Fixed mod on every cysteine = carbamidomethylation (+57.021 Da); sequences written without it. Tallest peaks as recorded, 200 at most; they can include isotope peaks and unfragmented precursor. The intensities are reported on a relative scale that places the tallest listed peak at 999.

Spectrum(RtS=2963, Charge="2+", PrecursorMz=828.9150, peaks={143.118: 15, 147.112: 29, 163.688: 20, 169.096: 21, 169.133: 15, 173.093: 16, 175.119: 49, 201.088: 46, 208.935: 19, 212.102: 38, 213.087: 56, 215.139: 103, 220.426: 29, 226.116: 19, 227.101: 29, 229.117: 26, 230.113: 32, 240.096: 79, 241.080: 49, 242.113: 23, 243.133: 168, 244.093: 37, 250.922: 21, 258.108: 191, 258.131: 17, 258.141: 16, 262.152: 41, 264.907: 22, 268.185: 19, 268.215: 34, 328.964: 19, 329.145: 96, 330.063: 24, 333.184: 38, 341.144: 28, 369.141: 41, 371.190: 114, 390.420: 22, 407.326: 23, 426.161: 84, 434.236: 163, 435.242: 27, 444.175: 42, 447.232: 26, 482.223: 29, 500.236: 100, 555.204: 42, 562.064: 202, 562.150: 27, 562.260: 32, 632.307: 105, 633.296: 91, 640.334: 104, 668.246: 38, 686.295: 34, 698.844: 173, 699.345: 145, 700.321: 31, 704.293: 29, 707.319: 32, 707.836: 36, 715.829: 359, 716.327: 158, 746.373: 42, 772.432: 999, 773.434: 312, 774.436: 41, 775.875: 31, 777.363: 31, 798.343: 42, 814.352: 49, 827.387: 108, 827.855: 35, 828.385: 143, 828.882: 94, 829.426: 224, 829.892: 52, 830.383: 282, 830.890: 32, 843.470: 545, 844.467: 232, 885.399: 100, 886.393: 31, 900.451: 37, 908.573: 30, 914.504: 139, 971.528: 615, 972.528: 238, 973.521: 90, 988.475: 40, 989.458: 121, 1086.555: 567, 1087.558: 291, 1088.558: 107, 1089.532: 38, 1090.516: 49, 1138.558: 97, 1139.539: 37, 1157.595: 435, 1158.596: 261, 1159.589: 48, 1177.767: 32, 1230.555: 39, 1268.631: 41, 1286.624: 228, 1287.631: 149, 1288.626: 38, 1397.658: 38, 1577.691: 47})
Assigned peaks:
  169.10 AP internal
  173.09 TA internal
  175.12 y1
  201.09 EA internal
  215.14 a2
  226.12 PQ internal
  230.11 EQ-CO internal
  240.10 EQ-H2O internal
  243.13 b2
  244.09 ADG internal
  258.11 EQ internal
  262.15 y2
  329.15 QEA internal
  333.18 y3
  371.19 b3
  434.24 y4
  435.24 y4 M+1
  444.18 QEAD internal
  482.22 b4-H2O
  500.24 b4
  686.30 b6
  698.84 y14-H2O²⁺
  699.35 y14-H2O²⁺ M+1
  707.84 y14²⁺
  772.43 y7
  773.43 y7 M+1
  774.44 y7 M+2
  814.35 b8
  843.47 y8
  844.47 y8 M+1
  885.40 b9
  914.50 y9
  971.53 y10
  972.53 y10 M+1
  1086.56 y11
  1087.56 y11 M+1
  1088.56 y11 M+2
  1157.60 y12
  1158.60 y12 M+1
  1268.63 y13-H2O
  1286.62 y13
  1287.63 y13 M+1
  1288.63 y13 M+2
  1397.66 y14-NH3
First choice: LEQEADGAAPQLTASR - 99%
PTMs: none
Monoisotopic mass: 1655.8115 Da
Precursor error: +2.4 ppm

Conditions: Source organism: Homo sapiens. Experimental condition: strain: NB4; material: cells; medium: RPMI-1640; method: label-free nanoLC-MS/MS, Q Exactive, Top10 HCD. Note that fragmentation was by HCD.